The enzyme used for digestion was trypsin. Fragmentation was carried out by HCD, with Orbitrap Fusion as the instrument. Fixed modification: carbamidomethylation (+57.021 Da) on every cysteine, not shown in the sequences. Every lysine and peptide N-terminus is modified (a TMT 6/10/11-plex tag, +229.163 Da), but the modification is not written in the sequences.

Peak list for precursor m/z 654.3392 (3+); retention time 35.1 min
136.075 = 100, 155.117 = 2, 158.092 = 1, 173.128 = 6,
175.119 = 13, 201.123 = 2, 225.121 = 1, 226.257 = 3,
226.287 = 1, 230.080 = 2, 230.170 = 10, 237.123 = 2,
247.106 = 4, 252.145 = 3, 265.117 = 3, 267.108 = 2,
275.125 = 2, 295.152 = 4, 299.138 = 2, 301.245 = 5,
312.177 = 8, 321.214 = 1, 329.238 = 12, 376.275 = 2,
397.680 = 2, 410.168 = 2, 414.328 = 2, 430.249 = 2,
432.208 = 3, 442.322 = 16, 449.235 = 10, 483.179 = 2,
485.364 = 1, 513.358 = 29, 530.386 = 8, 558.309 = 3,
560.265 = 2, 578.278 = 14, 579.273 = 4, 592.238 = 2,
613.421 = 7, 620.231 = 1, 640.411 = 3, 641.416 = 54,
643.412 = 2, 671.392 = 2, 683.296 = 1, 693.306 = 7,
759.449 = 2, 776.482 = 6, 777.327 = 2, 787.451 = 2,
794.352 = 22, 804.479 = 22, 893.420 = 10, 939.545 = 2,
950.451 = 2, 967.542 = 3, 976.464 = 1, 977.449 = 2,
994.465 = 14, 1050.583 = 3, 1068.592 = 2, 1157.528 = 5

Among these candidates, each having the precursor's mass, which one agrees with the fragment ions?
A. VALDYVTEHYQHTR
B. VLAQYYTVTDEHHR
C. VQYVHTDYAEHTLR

Option B.

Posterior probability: 0.99
Marked peaks:
imm(Y) 136.075
b4 641.416
b3 513.358
y6 794.352
b5 804.479
b2 442.322
y8 994.465
y4 578.278
y1 175.119
b1 329.238
y7 893.420
y3 449.235
whole tag 230.170
y2 312.177
y5 693.306
a4 613.421
internal TV-28 173.128
a5 776.482
y9 1157.528
a1 301.245
y2-17 295.152
internal YT-18 247.106
y9^2+ 579.273
internal YT 265.117
b6 967.542
y3-17 432.208
b7-18 1050.583
internal EH 267.108
internal TDEH 483.179
y6^2+ 397.680
y8-17 977.449
internal TV 201.123
b7 1068.592
b5-17 787.451
y6-17 777.327
internal YT-28 237.123
y4-18 560.265
internal HH 275.125
a2 414.328
a6 939.545
y8-18 976.464
a3 485.364
y1-17 158.092
y3^2+ 225.121